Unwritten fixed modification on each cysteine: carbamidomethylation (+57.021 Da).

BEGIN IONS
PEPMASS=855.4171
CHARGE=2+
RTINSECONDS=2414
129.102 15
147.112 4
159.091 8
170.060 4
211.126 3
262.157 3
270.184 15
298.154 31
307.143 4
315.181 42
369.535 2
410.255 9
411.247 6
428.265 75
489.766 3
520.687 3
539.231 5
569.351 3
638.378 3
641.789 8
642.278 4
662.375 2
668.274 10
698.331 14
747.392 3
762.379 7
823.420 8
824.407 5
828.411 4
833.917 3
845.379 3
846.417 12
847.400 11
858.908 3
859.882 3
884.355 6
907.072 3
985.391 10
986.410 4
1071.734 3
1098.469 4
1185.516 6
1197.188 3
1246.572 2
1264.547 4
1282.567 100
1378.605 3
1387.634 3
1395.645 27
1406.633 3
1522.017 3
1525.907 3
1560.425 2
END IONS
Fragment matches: 129.102 -> y1-H2O+, 147.112 -> y1+, 159.091 -> imm. W, 298.154 -> b2-NH3+, 307.143 -> y2+, 315.181 -> b2+, 410.255 -> b3-H2O+, 428.265 -> b3+, 539.231 -> y4+, 641.789 -> y11++, 668.274 -> y5+, 698.331 -> y12++, 762.379 -> y13++, 846.417 -> parent-H2O++, 884.355 -> y7+, 985.391 -> y8+, 1098.469 -> y9+, 1185.516 -> y10+, 1264.547 -> y11-H2O+, 1282.567 -> y11+, 1378.605 -> y12-NH3+, 1395.645 -> y12+
ID: WKLPSLTTDETMCK
Assignment confidence: very high, 99%
Formula: C74H120N18O24S2
Calculated monoisotopic mass: 1708.8164 Da
Error: +1.9 ppm
Bond coverage: 11 of 13
Order not fixed by the main ion series: T8-D9, T11-M12

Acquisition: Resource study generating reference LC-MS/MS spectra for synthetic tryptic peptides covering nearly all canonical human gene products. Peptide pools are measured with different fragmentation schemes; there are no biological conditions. Fragmented by HCD. No biological sample was used; the peptides were synthesised.